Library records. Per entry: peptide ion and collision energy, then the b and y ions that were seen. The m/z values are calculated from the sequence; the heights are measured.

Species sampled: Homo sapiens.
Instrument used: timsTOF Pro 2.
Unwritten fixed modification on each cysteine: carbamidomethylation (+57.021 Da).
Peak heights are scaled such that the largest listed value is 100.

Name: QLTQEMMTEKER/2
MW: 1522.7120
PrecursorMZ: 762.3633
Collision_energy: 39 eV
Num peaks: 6
432.26 96 y3
471.26 74 b4
662.35 100 y5
1181.53 20 y9
1282.58 24 y10
1395.66 64 y11

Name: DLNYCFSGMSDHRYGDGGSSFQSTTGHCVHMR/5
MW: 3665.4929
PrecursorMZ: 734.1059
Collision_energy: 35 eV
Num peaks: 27
343.16 43 b3
420.19 71 y6^2
443.22 51 y3
448.70 96 y7^2
499.23 100 y8^2
506.22 78 b4
542.29 56 y4
549.75 73 y9^2
593.27 54 y10^2
657.30 72 y11^2
666.26 53 b5
702.32 70 y5
730.83 85 y12^2
774.35 71 y13^2
792.32 88 b13^2
839.38 23 y6
874.88 42 y16^2
896.40 51 y7
932.40 35 y17^2
957.38 40 b8
959.88 26 b16^2
997.45 39 y8
1016.90 58 b18^2
1177.47 74 b21^2
1185.53 30 y10
1427.54 49 b12
1427.60 21 y26^2

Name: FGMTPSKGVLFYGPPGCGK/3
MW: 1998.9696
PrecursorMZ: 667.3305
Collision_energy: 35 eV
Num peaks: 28
205.10 36 b2
308.15 53 y6^2
336.14 19 b3
421.19 41 y4
437.19 33 b4
453.23 13 b9^2
518.24 22 y5
615.29 77 y6
621.27 25 b6
664.84 35 b12^2
672.31 100 y7
693.35 22 b13^2
782.40 29 y15^2
806.39 14 b8
832.93 16 y16^2
835.38 19 y8
905.45 22 b9
926.96 23 y18^2
927.44 2 b18^2
982.45 20 y9
1018.54 12 b10
1095.53 12 y10
1165.61 13 b11
1194.60 13 y11
1251.62 26 y12
1328.67 10 b12
1379.71 16 y13
1385.69 2 b13

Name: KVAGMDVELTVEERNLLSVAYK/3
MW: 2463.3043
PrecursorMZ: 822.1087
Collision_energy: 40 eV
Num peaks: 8
381.21 46 y3
487.27 53 b5
596.84 41 y10^2
836.42 71 b15^2
1078.07 100 b20^2
1083.56 52 y19^2
1119.08 36 y20^2
1168.61 42 y21^2

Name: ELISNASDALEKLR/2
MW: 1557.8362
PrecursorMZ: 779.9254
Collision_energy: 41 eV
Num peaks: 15
356.22 65 b3
416.30 61 y3
443.25 74 b4
628.33 42 b6
658.42 41 y5
715.36 37 b7
729.46 100 y6
844.49 41 y7
901.43 24 b9
931.52 44 y8
1002.56 16 y9
1014.51 38 b10
1116.60 42 y10
1203.63 46 y11
1316.72 32 y12

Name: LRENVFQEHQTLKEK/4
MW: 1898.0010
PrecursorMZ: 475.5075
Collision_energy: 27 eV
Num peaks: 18
270.19 28 b2
276.16 23 y2
399.24 31 b3
404.25 21 y3
442.25 70 y7^2
506.77 38 y8^2
513.28 44 b4
517.33 28 y4
570.80 51 y9^2
612.35 34 b5
618.38 39 y5
644.34 100 y10^2
693.87 36 y11^2
746.44 28 y6
759.41 16 b6
883.50 57 y7
887.47 33 b7
1012.54 21 y8

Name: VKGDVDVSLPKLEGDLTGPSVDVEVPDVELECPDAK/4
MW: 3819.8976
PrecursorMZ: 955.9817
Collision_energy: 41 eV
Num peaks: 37
400.22 33 b4
430.23 41 y4
457.25 60 b9^2
499.29 24 b5
569.83 42 b11^2
590.26 25 y5
614.31 18 b6
626.37 39 b12^2
636.79 100 y11^2
686.33 46 y12^2
690.89 27 b13^2
713.38 22 b7
719.30 40 y6
750.85 46 y13^2
776.91 40 b15^2
800.41 15 b8
832.39 16 y7
833.46 88 b16^2
883.98 10 b17^2
912.49 43 b18^2
913.50 23 b9
961.43 25 y8
1004.53 61 b20^2
1054.07 44 b21^2
1060.50 23 y9
1111.58 31 b22^2
1161.12 41 b23^2
1175.52 32 y10
1225.64 50 b24^2
1272.58 44 y11
1275.17 69 b25^2
1371.65 15 y12
1380.77 19 b13
1381.21 27 b27^2
1495.27 31 b29^2
1500.69 36 y13
1616.33 14 b31^2

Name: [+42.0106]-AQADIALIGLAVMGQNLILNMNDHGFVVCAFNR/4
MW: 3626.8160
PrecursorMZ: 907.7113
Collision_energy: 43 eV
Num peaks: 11
313.15 45 b3
428.18 73 b4
541.26 75 b5
838.47 72 b8
840.87 100 y14^2
897.41 77 y15^2
953.96 75 y16^2
1131.55 75 y19^2
1160.06 71 y20^2
1225.58 63 y21^2
1395.69 76 y25^2

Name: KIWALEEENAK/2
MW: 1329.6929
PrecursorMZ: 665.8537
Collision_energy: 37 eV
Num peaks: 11
428.27 38 b3
461.24 45 y4
590.28 45 y5
612.39 79 b5
719.32 36 y6
741.43 19 b6
832.40 58 y7
870.47 32 b7
903.44 79 y8
1089.52 100 y9
1202.61 39 y10